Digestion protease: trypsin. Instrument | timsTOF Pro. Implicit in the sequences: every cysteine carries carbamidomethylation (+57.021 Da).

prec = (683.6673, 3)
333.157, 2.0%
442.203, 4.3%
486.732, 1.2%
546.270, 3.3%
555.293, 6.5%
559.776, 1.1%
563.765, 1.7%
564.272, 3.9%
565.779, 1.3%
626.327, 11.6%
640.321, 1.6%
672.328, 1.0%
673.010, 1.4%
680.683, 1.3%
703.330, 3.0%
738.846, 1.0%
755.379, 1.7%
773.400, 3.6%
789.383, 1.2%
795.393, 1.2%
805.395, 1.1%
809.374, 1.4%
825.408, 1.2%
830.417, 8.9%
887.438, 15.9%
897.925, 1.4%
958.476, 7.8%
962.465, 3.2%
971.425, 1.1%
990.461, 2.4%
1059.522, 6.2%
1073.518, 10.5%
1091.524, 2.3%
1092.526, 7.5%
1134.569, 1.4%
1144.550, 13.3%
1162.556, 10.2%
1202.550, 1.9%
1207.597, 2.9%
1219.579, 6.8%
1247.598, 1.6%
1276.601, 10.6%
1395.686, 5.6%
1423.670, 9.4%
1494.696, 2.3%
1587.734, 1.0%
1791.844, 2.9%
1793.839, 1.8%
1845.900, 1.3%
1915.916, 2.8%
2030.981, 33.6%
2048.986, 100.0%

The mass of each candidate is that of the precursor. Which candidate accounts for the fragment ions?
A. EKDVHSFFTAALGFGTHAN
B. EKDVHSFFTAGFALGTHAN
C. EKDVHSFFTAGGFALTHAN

C - EKDVHSFFTAGGFALTHAN. Matching the b and y ions to the spectrum gives 11 for A, 13 for B and 19 for C.

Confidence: firm, 99%
What each peak is:
2048.986  p
887.438  y9
1144.550  b10-H2O
626.327  y6
1276.601  b12
1073.518  b9-H2O
1162.556  b10
1423.670  b13
830.417  y8
958.476  y10
1219.579  b11
555.293  y5
1059.522  y11
442.203  y4
773.400  y7
546.270  b9++
703.330  b13-H2O++
1791.844  y17
990.461  b8
1494.696  b14
1091.524  b9
333.157  int(AGGF)
1202.550  b11-NH3
755.379  y7-H2O
1845.900  b17
486.732  b8-H2O++
795.393  b15-H2O++
789.383  y15++
738.846  b14-H2O++